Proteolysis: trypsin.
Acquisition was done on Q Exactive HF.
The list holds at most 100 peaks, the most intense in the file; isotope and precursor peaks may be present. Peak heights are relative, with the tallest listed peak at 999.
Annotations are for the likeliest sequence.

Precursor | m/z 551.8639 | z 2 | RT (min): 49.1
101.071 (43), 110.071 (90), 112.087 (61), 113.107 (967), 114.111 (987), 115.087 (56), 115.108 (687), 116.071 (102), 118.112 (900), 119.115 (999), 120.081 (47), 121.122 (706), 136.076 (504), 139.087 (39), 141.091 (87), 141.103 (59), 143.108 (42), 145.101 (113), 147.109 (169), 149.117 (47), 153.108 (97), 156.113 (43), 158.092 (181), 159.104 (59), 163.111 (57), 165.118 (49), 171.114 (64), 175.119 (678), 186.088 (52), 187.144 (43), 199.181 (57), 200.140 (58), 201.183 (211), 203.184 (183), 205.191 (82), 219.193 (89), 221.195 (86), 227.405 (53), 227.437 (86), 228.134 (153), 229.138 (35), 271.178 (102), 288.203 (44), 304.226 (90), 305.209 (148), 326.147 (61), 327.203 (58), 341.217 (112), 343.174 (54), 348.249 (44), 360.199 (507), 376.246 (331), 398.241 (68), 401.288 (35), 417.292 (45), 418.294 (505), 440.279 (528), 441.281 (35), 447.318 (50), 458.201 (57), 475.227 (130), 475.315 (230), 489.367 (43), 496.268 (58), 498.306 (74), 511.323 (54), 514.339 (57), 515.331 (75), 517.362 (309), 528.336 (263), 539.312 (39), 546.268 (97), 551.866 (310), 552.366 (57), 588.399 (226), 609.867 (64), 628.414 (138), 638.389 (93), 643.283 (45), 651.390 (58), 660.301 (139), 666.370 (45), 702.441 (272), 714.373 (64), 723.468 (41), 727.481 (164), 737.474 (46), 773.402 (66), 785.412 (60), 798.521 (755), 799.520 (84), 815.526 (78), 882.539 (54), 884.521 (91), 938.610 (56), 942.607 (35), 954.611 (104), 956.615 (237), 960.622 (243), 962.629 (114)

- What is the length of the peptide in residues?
  Length: 7 residues.

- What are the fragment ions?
  y1 +R 175.119, y2 +L 288.203, y3 +L 401.288, y4 +N 515.331, y5 +L 628.414, y6 +V 727.481, b1 +(itraq8)-A 376.246, b2 +V 475.315, b3 +L 588.399, b4 +N 702.441, b5 +L 815.526, y1-NH3 158.092, y2-NH3 271.178, y4-NH3 498.306, a1 348.249, a2 447.318, prec^2 551.866, internal VLN 327.203, internal LNL 341.217, immonium R-NH3 112.087, reporter 113.107, reporter 114.111, reporter 115.108, reporter 118.112, reporter 119.115, reporter 121.122, prec^2 isotope 552.366

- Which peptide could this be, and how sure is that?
  1. (itraq8)-AVLNLLR (98%)

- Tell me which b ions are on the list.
  b1, b2, b3, b4 and b5.

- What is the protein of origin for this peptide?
  ubiquitinyl hydrolase 1 (USP9Y, A0A452EIX4), residues 2177 to 2183 (not unique: other genes encoding it, 1).